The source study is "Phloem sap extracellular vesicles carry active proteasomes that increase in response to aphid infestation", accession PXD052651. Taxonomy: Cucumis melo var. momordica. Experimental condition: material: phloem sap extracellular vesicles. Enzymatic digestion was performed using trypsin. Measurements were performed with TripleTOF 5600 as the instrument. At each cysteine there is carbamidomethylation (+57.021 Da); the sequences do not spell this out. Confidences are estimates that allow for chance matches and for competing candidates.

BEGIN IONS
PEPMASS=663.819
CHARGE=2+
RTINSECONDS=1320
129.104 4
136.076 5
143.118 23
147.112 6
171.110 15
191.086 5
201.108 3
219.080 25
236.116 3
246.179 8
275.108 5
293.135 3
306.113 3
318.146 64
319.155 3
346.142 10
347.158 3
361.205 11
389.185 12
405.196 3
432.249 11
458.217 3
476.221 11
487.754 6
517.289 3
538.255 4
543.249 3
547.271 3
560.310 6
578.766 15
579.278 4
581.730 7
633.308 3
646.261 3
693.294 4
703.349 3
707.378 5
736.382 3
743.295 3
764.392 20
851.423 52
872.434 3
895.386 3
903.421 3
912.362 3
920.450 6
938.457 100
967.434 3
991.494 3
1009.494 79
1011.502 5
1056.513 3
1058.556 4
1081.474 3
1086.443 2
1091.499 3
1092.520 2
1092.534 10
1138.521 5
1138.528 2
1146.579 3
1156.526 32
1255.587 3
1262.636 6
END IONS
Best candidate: AVM(+15.99)ASSGFQADVK (99%)
Mods: oxidation on M3
Chemical formula: C56H91N15O20S
Intensity explained: 80%
Backbone bonds with an ion: 12 of 12
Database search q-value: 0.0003
Organism: Cucumis melo
Neutral mass: 1325.623 Da
Order taken from the database: none
Fragment assignments:
| m/z | ion |
|---|---|
| 147.112 | y(1)+ |
| 246.179 | y(2)+ |
| 361.205 | y(3)+ |
| 432.249 | y(4)+ |
| 560.310 | y(5)+ |
| 707.378 | y(6)+ |
| 764.392 | y(7)+ |
| 851.423 | y(8)+ |
| 938.457 | y(9)+ |
| 1009.494 | y(10)+ |
| 1156.526 | y(11)+ |
| 578.766 | y(11)++ |
| 1255.587 | y(12)+ |
| 171.110 | b(2)+ |
| 318.146 | b(3)+ |
| 389.185 | b(4)+ |
| 476.221 | b(5)+ |
| 895.386 | b(9)+ |
| 1081.474 | b(11)+ |
| 920.450 | y(9)-H2O+ |
| 991.494 | y(10)-H2O+ |
| 1092.534 | y(11)-CH4SO+ |
| 1138.521 | y(11)-H2O+ |
| 143.118 | a(2)+ |
| 191.086 | internal M(+15.99)A-CO |
| 219.080 | internal M(+15.99)A |
| 306.113 | internal M(+15.99)AS |